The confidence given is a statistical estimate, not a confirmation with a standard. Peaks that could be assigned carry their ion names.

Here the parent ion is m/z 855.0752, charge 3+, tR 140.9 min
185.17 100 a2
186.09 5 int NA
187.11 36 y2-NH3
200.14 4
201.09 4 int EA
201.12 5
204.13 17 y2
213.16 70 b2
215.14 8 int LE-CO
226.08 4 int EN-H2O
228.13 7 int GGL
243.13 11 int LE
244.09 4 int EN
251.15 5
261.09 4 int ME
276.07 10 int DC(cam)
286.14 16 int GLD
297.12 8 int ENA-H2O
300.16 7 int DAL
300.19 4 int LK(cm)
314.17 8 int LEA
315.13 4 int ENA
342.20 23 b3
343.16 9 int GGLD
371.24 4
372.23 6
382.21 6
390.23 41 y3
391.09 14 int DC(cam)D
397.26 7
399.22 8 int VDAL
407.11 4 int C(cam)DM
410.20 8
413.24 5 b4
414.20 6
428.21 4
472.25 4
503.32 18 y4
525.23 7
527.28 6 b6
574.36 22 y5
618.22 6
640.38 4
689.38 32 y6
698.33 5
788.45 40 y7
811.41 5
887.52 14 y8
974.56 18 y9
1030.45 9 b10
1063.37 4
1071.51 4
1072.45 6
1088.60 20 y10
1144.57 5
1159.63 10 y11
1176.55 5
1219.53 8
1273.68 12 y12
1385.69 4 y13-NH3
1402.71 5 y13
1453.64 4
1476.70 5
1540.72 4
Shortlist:
- VLEAGGLDC(cam)DMENANSVVDALK(cm)GK 75%

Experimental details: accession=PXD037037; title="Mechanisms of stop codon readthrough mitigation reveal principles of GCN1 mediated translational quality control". The study's record names Caenorhabditis elegans and Homo sapiens. The protease here was trypsin. Fragmentation by HCD; spectra measured on Q Exactive HF.